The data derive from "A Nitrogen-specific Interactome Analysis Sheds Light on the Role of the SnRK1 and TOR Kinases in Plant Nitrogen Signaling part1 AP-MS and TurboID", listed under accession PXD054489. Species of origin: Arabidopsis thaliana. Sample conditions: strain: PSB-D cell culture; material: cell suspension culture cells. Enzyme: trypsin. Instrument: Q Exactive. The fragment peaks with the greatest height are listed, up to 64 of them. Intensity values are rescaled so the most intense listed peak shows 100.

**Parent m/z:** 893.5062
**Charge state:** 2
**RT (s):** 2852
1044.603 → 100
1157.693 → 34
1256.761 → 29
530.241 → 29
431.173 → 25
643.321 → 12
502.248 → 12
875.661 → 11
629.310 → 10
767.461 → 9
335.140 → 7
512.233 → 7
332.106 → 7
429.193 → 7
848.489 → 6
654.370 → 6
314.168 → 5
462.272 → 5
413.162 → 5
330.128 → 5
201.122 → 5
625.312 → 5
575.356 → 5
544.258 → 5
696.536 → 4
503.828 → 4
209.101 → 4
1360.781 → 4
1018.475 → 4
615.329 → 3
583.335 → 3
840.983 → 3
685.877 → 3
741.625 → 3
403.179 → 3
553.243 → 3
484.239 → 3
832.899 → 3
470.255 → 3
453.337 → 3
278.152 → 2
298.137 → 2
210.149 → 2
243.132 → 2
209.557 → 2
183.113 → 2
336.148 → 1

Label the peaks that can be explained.
b2-H2O (183.113), b2 (201.122), y2 (278.152), b3-H2O (298.137), DVV internal (314.168), DDV internal (330.128), TDD internal (332.106), a4 (403.179), b4-H2O (413.162), DDVV internal (429.193), b4 (431.173), y4 (462.272), PVSSV internal (470.255), a5 (502.248), b5-H2O (512.233), b5 (530.241), y5 (575.356), b6 (629.310), y8 (848.489), y10 (1044.603), y11 (1157.693), y12 (1256.761)

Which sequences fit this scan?
VTDDVVLPVSSVLAIMK
Estimated probability: 99%

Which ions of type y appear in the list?
y2, y4, y5, y8, y10, y11 and y12.